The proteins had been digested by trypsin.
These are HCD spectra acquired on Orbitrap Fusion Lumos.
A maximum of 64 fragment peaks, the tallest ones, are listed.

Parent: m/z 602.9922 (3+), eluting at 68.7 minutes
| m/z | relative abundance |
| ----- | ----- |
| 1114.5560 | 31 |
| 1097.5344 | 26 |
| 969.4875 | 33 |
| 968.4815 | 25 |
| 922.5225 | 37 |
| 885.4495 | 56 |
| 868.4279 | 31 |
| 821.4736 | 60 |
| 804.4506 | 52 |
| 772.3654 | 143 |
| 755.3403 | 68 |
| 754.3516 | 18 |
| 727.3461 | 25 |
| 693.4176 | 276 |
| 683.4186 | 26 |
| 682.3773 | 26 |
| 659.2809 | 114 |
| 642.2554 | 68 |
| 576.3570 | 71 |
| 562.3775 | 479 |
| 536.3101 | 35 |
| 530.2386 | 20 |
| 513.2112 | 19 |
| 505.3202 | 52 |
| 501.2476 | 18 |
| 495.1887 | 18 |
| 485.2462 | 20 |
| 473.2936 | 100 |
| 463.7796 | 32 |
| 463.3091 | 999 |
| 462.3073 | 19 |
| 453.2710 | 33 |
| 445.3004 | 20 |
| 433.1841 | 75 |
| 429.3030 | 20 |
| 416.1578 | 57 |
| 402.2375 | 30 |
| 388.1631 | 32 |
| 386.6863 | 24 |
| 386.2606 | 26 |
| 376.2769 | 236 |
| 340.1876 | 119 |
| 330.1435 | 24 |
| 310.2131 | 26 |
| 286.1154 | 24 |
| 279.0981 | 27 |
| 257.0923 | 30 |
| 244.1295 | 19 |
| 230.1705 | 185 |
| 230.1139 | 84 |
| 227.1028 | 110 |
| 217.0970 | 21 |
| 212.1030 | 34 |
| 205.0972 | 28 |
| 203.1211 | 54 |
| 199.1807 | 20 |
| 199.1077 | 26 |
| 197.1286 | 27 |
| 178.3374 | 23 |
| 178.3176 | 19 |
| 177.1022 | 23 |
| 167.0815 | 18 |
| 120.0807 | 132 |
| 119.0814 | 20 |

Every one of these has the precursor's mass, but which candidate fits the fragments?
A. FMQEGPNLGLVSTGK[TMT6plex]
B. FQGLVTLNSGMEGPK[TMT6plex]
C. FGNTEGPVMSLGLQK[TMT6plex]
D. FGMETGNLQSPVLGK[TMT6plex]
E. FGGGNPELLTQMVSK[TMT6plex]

Option E: FGGGNPELLTQMVSK[TMT6plex].

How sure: 0.99
Peaks accounted for:
463.3091,y2
562.3775,y3
693.4176,y4
376.2769,y1
230.1705,whole tag
772.3654,b8
120.0807,imm F
340.1876,internal PEL
659.2809,b7
227.1028,internal PE
230.1139,internal TQ
433.1841,b5
755.3403,b8-NH3
642.2554,b7-NH3
821.4736,y5
416.1578,b5-NH3
885.4495,b9
804.4506,y5-NH3
922.5225,y6
212.1030,internal NP
453.2710,internal PELL
1114.5560,b11
868.4279,b9-NH3
402.2375,y5-H2O++
205.0972,b2
1097.5344,b11-NH3
682.3773,internal PELLTQ
199.1077,internal PE-CO
968.4815,b10-H2O
286.1154,internal GGGN
177.1022,a2
530.2386,b6
445.3004,y2-H2O
513.2112,b6-NH3
754.3516,b8-H2O